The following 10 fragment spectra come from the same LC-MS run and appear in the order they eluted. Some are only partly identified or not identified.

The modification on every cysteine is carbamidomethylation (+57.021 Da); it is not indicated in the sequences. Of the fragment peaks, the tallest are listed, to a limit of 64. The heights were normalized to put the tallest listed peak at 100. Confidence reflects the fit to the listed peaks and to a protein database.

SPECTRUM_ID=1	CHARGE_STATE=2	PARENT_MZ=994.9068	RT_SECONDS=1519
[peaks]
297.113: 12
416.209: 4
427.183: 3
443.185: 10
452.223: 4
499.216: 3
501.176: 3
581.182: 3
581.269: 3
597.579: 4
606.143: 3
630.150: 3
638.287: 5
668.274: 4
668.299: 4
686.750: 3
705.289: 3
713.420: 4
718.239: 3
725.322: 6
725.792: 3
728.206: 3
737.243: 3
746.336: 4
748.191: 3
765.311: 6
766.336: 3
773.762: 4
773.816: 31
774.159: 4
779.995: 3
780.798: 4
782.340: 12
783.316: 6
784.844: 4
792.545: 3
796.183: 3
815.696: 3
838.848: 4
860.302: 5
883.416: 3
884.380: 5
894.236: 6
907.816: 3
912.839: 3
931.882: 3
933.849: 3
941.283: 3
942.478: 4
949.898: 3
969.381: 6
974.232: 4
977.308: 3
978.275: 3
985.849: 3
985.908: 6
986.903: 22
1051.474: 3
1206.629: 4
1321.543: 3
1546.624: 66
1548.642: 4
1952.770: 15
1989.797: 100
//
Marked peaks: 452.223 y3 +NYR, 581.269 y4 +E, 638.287 y5 +G, 725.322 y6 +S, 782.340 y7 +G, 1546.624 y13, 773.816 y13++, 443.185 b4, 668.299 b6 +PQ, 783.316 b7 +D, 765.311 b7-H2O, 985.908 precursor-H2O++, 501.176 int. PQDC
Likeliest peptide: QNAEPQDCYTGSGENYR
Reliability: secure
Intensity explained: 34%
Bonds covered: 8 of 16
Order not shown by the fragments: Q1-E4, P5-Q6, C8-T10, N15-R17

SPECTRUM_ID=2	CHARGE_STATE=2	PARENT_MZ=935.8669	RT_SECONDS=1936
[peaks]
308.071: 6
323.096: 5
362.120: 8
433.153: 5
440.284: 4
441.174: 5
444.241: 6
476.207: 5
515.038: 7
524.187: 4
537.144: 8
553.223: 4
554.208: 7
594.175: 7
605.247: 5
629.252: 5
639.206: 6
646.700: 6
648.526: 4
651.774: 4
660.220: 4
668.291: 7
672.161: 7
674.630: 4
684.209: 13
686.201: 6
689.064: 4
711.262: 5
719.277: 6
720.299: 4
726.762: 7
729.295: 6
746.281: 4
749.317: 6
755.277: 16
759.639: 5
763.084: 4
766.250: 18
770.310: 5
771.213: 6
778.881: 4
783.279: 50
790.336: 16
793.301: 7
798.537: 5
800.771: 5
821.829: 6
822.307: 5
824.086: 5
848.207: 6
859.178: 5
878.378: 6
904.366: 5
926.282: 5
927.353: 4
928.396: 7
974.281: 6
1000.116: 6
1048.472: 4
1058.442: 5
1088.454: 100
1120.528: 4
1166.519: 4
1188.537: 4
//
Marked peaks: 476.207 y4, 605.247 y5 +E, 790.336 y7 +GQ, 1088.454 y10 +PNS, 537.144 b4, 684.209 b5 +F, 783.279 b6 +V, 719.277 b6-CH4SO, 766.250 b6-NH3, 755.277 a6, 927.353 precursor-NH3++, 308.071 int. CM(+15.99), 554.208 int. CM(+15.99)FV
Likeliest peptide: DNCM(+15.99)FVPNSGQEDADR
Reliability: probable
Intensity explained: 49%
Bonds covered: 6 of 15
Order not shown by the fragments: D1-M4, P7-S9, G10-Q11, D13-R16

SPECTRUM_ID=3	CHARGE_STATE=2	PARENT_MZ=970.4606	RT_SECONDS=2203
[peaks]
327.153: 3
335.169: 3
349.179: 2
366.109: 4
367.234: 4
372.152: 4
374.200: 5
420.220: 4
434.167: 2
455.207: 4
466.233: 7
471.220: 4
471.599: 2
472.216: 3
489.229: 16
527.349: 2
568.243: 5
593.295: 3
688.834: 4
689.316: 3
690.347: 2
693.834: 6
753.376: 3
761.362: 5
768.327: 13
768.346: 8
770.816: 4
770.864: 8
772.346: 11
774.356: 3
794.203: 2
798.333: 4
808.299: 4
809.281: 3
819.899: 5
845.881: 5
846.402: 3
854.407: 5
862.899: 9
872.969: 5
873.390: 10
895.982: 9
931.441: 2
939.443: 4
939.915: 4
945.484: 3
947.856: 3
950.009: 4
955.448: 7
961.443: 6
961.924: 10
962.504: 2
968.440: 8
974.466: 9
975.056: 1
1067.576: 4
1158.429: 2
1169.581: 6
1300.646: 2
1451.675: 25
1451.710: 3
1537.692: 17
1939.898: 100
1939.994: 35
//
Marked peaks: 349.179 y3 +SSR, 420.220 y4 +A, 768.327 y7 +SCT, 968.440 y9 +SI, 1451.675 y14, 862.899 y17++ +SVS, 489.229 b5, 772.346 b8 +PGE, 873.390 b9 +T, 471.220 b5-H2O, 961.443 precursor-H2O++, 961.924 precursor-NH3++, 1939.898 precursor
Likeliest peptide: SQSVSPGETVSISCTASSR
Reliability: probable
Intensity explained: 47%
Bonds covered: 8 of 18
Source protein: Ig-like domain-containing protein (GSONMT00014723001, A0A061ADP8)
Location: 31-49
Order not shown by the fragments: S1-Q2, S3-S5, P6-E8, S11-I12, S13-T15, S17-R19

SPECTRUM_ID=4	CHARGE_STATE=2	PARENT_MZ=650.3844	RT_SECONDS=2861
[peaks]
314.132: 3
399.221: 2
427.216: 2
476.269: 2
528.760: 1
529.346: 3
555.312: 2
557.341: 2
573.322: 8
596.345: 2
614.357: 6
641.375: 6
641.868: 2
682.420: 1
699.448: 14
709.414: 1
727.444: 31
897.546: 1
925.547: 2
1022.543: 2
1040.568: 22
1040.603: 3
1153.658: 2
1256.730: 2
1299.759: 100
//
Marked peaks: 476.269 y4, 573.322 y5 +P, 557.341 b5, 614.357 b6 +G, 727.444 b7 +L, 925.547 b9 +PT, 1040.568 b10 +D, 1153.658 b11 +L, 555.312 y5-H2O, 596.345 b6-H2O, 1022.543 b10-H2O, 529.346 a5, 699.448 a7, 897.546 a9, 641.375 precursor-H2O++, 641.868 precursor-NH3++, 1299.759 precursor, 314.132 int. PTD, 427.216 int. LPTD
Likeliest peptide: RISSIGLPTDLK
Reliability: secure
Intensity explained: 96%
Bonds covered: 7 of 11
Order not shown by the fragments: R1-I5

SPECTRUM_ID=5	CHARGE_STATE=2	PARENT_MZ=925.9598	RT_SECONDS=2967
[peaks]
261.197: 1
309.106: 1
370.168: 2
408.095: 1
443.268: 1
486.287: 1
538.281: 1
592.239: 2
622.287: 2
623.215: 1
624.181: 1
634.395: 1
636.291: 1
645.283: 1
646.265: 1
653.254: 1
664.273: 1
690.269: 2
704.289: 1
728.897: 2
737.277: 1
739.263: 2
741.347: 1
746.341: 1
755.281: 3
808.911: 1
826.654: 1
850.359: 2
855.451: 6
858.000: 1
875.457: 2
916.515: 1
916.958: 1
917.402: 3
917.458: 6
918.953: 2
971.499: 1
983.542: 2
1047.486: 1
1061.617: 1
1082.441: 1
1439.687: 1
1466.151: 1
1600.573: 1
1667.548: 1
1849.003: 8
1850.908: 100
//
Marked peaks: 486.287 y4, 855.451 y9, 983.542 y10 +K, 728.897 y14++, 808.911 y15++ +C, 755.281 b6, 624.181 b5-H2O, 737.277 b6-H2O, 850.359 b7-H2O, 916.958 precursor-H2O++, 917.458 precursor-NH3++, 1850.908 precursor
Likeliest peptide: SFCSCLIKPGAGSPELK
Reliability: probable
Intensity explained: 69%
Bonds covered: 6 of 16
Order not shown by the fragments: S1-F2, S4-L6, P9-S13, P14-K17

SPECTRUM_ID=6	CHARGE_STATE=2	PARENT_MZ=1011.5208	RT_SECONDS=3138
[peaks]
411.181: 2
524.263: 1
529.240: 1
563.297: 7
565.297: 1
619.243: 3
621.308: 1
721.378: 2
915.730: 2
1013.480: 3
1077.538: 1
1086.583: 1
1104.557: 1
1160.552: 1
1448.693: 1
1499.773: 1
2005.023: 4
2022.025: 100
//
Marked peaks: 563.297 y4, 1086.583 y9, 721.378 y13++, 411.181 b3 +CLH, 524.263 b4 +L, 1104.557 b11-H2O, 621.308 b12-H2O++, 2022.025 precursor
Likeliest peptide: CLHLGGNLASVHSLPQYR
Reliability: probable
Intensity explained: 86%
Bonds covered: 5 of 17
Order not shown by the fragments: C1-H3, G6-A9, S10-L14, P15-R18

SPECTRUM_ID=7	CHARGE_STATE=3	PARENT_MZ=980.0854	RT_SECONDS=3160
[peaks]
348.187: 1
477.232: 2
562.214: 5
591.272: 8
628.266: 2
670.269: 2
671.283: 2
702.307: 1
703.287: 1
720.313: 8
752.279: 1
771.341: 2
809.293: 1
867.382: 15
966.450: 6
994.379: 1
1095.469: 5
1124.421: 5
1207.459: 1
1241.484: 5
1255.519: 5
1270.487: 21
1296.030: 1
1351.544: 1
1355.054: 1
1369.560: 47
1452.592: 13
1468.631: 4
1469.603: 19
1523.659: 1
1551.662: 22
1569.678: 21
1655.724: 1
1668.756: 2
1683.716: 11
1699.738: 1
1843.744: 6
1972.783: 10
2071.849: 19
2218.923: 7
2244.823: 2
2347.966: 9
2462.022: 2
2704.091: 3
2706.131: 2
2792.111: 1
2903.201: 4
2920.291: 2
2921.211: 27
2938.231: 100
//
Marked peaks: 348.187 y3 +NSK, 477.232 y4 +E, 591.272 y5 +N, 720.313 y6 +E, 867.382 y7 +F, 966.450 y8 +V, 1255.519 y10 +CE, 628.266 y10++, 1468.631 y12 +VN, 1668.756 y14 +VT, 752.279 b7, 809.293 b8 +G, 994.379 b10 +GQ, 562.214 b11++ +E, 1270.487 b12 +F, 1369.560 b13 +V, 1569.678 b15 +TV, 1683.716 b16 +N, 1843.744 b17 +C, 1972.783 b18 +E, 2071.849 b19 +V, 2218.923 b20 +F, 2347.966 b21 +E, 2462.022 b22 +N, 1296.030 b23++ +E, 2792.111 b25 +NS, 702.307 y6-H2O, 703.287 y6-NH3, 1351.544 b13-H2O, 1452.592 b14-H2O, 1551.662 b15-H2O, 1655.724 a16, 2938.231 precursor
Likeliest peptide: GSHSHDMGGQEFVTVNCEVFENENSK
Reliability: secure
Intensity explained: 81%
Bonds covered: 17 of 25
Order not shown by the fragments: G1-M7, G9-Q10, N24-S25

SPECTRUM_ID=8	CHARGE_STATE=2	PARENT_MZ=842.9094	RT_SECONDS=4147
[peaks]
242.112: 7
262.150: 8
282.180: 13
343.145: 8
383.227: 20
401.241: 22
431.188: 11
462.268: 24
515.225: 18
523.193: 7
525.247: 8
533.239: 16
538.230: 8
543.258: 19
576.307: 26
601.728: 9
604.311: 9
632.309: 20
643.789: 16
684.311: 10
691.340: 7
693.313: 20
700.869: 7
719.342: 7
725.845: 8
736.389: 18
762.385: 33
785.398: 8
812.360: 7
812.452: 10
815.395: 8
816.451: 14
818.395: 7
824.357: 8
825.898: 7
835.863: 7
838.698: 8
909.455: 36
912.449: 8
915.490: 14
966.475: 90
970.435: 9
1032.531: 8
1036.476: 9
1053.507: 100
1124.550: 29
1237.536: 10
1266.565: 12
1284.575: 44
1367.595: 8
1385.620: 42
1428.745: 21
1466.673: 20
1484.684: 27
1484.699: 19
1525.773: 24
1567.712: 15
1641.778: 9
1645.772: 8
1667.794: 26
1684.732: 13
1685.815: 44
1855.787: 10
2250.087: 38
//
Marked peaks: 262.150 y2 +SR, 462.268 y4 +SI, 576.307 y5 +N, 762.385 y6 +W, 909.455 y7 +F, 966.475 y8 +G, 1053.507 y9 +S, 1124.550 y10 +A, 1284.575 y11 +C, 1385.620 y12 +T, 693.313 y12++, 1484.699 y13 +V, 401.241 b4, 632.309 b6 +CA, 719.342 b7 +S, 1036.476 y9-NH3, 1266.565 y11-H2O, 1367.595 y12-H2O, 684.311 y12-H2O++, 1466.673 y13-H2O, 1567.712 y14-H2O, 282.180 b3-H2O, 383.227 b4-H2O, 543.258 b5-H2O, 604.311 a6, 691.340 a7
Likeliest peptide: VTVTCASGFWNSISR
Reliability: secure
Intensity explained: 57%
Bonds covered: 11 of 14
Order not shown by the fragments: V1-T2, S12-I13, S14-R15

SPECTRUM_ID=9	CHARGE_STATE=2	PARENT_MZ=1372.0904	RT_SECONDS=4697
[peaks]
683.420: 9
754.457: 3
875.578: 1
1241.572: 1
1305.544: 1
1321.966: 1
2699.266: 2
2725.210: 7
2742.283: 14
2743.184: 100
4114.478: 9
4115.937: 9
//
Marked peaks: 683.420 y6, 754.457 y7 +A, 2743.184 precursor
Likeliest peptide: EGFCVCQDGFAGEDCSAVAPALNLR
Reliability: uncertain

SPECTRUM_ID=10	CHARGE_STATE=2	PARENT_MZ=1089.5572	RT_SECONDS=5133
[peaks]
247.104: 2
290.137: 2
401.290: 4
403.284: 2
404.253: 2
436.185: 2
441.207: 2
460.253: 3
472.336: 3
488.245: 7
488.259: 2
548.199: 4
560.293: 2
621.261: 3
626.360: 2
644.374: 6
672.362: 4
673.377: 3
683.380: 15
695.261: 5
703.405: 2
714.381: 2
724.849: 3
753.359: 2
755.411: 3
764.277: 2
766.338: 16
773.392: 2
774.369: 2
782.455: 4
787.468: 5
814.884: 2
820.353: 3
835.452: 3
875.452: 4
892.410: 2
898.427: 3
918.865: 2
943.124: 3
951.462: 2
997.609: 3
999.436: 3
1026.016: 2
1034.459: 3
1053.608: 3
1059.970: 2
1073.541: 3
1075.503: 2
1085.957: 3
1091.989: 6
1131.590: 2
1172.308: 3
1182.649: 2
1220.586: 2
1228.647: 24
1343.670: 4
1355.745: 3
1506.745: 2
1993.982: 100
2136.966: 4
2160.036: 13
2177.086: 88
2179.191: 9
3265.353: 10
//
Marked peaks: 401.290 y3 +LLR, 787.468 y7, 1131.590 y11, 1228.647 y12 +P, 1343.670 y13 +D, 1506.745 y14 +Y, 1993.982 y18, 672.362 b6, 644.374 a6, 488.245 int. IPYN, 766.338 int. PYNLYD
Likeliest peptide: AIPYNLYDPATGDSDIALLR
Reliability: probable
Intensity explained: 39%
Bonds covered: 7 of 19
Order not shown by the fragments: A1-I2, P3-L6, A10-D13, S14-A17, L18-R20

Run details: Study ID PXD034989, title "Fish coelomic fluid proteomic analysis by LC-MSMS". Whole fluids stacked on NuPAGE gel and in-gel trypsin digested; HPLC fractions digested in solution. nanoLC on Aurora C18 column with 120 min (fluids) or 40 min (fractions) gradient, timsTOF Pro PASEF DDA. The peptides result from digestion with trypsin. Spectra from timsTOF Pro.